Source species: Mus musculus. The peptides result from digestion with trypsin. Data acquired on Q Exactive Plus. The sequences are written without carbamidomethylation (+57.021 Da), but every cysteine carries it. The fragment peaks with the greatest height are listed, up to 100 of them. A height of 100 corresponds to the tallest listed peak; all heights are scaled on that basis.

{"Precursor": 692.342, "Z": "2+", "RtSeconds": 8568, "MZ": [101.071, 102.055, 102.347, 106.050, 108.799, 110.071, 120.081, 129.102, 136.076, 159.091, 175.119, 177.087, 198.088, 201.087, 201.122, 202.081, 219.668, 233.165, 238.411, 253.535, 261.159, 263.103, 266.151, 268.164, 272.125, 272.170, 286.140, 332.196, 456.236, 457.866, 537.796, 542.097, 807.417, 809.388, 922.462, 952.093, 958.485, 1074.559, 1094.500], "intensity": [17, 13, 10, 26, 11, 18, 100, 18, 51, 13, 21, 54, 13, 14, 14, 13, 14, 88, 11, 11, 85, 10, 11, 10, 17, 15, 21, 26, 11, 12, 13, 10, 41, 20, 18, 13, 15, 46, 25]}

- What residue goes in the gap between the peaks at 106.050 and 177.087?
  The distance between the peaks is 71.037, which fits the residue mass of alanine (A), 71.037.

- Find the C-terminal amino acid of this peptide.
  S, that is, serine.

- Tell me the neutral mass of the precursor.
  The neutral mass is 1382.669 Da, from (m/z − 1.00728) × 2.

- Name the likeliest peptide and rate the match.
  * FLAFESNIGDLAS (prob. 99%)

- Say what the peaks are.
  [(102.055, "immonium E"), (106.050, "y1"), (120.081, "immonium F"), (177.087, "y2"), (202.081, "SN internal"), (233.165, "a2"), (261.159, "b2"), (286.140, "IGD internal"), (332.196, "b3"), (809.388, "b7"), (922.462, "b8"), (1094.500, "b10")]

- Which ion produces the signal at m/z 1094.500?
  What appears at m/z 1094.500 is b10, namely the first 10 residues (FLAFESNIGD), charge 1+.

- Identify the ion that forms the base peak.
  m/z 120.081 is labelled immonium F, which refers to the immonium ion of phenylalanine.